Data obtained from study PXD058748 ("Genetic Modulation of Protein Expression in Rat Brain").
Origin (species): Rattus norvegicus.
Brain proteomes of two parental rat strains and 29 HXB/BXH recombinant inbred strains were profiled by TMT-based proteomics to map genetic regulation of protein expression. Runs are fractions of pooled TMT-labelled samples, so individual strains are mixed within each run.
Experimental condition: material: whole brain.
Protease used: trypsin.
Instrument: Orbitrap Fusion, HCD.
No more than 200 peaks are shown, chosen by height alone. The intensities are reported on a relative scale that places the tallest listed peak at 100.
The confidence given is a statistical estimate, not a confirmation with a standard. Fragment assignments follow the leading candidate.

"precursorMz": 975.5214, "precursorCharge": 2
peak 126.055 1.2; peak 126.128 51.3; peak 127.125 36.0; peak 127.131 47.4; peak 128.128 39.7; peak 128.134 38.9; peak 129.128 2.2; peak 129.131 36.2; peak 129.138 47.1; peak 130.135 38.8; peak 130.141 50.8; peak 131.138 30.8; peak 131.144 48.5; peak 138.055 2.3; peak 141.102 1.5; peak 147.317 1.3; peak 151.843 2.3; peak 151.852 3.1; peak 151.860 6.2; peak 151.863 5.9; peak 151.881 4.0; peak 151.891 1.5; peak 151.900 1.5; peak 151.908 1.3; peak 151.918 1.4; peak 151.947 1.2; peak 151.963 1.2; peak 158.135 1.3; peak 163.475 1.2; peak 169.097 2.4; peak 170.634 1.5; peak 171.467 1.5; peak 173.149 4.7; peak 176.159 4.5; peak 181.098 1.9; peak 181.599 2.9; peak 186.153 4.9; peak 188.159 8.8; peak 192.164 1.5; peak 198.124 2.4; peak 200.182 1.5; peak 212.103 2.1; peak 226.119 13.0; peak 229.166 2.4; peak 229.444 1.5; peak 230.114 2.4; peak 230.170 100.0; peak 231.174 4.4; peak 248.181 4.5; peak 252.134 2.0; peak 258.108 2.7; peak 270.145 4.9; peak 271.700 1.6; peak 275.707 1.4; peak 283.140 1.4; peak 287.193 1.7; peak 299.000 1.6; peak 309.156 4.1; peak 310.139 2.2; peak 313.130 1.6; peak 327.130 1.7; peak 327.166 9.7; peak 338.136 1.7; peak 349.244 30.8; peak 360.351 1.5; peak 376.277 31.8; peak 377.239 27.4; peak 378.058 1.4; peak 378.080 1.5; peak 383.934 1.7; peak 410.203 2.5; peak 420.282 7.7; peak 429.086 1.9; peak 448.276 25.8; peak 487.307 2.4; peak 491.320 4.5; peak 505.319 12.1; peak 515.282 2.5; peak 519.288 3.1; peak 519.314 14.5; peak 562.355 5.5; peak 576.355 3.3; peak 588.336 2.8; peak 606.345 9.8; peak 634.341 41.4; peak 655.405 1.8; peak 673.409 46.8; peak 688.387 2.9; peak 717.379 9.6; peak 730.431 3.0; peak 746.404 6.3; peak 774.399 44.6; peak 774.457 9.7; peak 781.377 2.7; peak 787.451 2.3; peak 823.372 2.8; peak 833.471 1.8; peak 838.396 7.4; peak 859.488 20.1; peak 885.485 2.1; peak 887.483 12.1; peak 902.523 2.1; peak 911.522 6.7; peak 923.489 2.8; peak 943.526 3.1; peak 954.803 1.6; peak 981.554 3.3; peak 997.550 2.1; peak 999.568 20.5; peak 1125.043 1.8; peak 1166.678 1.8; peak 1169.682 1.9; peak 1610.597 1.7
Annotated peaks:
mz,ion
126.13,reporter ion
127.13,reporter ion
127.13,reporter ion
128.13,reporter ion
128.13,reporter ion
129.13,reporter ion
129.13,reporter ion
129.14,reporter ion
130.14,reporter ion
130.14,reporter ion
131.14,reporter ion
131.14,reporter ion
141.10,int PA-CO
169.10,int PA
198.12,int PQ-CO
212.10,int QT-H2O
226.12,int PQ
230.11,int QT
230.17,intact tag
231.17,intact tag isotope
252.13,int TPA-H2O
258.11,int AAD
270.15,int TPA
309.16,int PQT-H2O
327.17,int PQT
349.24,a1
376.28,y1
377.24,b1
420.28,a2
448.28,b2
487.31,y2-H2O
491.32,a3
505.32,y2
519.31,b3
576.36,y3
606.35,a4
634.34,b4
655.41,y4-H2O
673.41,y4
717.38,b5-CH4SO
774.40,b6-CH4SO
774.46,y5
781.38,b5
838.40,b6
885.49,y6-NH3
887.48,b7-CH4SO
902.52,y6
943.53,prec-CH4SO++
981.55,y7-H2O
999.57,y7
1169.68,y9
Leading candidate: (+229.16)-FAADM(+15.99)GIPQTPAEK(+229.16) (high)
PTMs: a TMT 6/10/11-plex tag on the N-terminus, oxidation on M5 and a TMT 6/10/11-plex tag on K14
Formula: C81[13C]8H142N18[15N]2O26S
Matched intensity: 85%
Bond coverage: 13 of 13
Protein: Isoaspartyl peptidase/L-asparaginase (Asrgl1, Q8VI04)
Taxon: Rattus norvegicus
Order not shown by the fragments: none